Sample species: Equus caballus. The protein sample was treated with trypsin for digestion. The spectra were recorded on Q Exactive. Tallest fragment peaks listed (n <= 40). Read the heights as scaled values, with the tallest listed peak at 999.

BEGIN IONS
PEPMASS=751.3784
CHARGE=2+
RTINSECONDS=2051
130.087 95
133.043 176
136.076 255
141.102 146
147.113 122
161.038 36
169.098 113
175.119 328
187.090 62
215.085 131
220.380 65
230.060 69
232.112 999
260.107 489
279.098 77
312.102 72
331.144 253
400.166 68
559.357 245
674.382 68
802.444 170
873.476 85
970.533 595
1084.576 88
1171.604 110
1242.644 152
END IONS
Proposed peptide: C(cam)VASNPAGADSLAIR
Conf.: 0.99
Other candidates: none close
Mods: carbamidomethylation on C1
Precursor error: +4.5 ppm
Backbone bonds with an ion: 9 of 14
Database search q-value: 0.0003
Protein match: Matrix remodeling associated 5 (MXRA5, F6PJV0)
Residues: 2048-2062
Organism: Equus caballus
Neutral mass: 1500.742 Da
Stretches of unproven order: C1-V2, G8-A9, S11-I14
Identified fragments: 232.112 [a2]; 970.533 [y10]; 260.107 [b2]; 175.119 [y1]; 331.144 [b3]; 559.357 [y5]; 133.043 [a1]; 802.444 [y8]; 1242.644 [y13]; 141.102 [PA-CO internal]; 169.098 [PA internal]; 1171.604 [y12]; 1084.576 [y11]; 873.476 [y9]; 674.382 [y6]; 400.166 [b4-H2O]